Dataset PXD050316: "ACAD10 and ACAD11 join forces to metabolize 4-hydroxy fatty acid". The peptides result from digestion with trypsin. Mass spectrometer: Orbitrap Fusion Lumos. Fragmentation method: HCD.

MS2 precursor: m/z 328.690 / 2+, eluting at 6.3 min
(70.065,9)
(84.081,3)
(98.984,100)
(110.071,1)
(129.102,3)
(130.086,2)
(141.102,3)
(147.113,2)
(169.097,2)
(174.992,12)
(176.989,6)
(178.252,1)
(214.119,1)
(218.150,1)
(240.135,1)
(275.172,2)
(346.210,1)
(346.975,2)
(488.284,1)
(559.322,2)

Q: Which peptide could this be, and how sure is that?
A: PAAAAGAK
Probability correct: 0.90

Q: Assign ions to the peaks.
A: 70.065 is imm P | 84.081 is imm K-17 | 129.102 is y(1)-18 | 130.086 is y(1)-17 | 141.102 is a(2) | 147.113 is y(1) | 169.097 is b(2) | 218.150 is y(2) | 240.135 is b(3) | 275.172 is y(3) | 346.210 is y(4) | 488.284 is y(6) | 559.322 is y(7)

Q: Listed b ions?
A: b2 and b3.